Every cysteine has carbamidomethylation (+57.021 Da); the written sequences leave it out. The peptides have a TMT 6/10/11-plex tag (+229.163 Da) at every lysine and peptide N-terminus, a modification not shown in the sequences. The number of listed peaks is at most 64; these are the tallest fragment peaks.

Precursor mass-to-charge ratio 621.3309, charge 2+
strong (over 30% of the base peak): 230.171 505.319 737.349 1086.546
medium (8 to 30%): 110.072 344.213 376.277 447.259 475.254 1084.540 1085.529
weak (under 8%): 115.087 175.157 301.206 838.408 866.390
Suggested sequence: GGMFDEK
How sure: 98%
Modified residues: only the fixed ones
Intensity explained: 69%
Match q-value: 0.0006
Source protein: Creatine kinase U-type, mitochondrial (ckmt1, Q7ZUN7)
Protein positions: 152-158
Precursor neutral mass: 1240.647 Da
Order taken from the database: G1-G2, F4-D5
Peak identities: tag ion (230.171), b2+ (344.213), y1+ (376.277), a3+ (447.259), b3+ (475.254), y2+ (505.319), b5+ (737.349), b6+ (866.390)

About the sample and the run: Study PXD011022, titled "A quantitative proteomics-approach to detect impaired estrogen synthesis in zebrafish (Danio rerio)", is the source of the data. Organism of origin: Danio rerio. For digestion, trypsin was used. Note that the instrument was Q Exactive.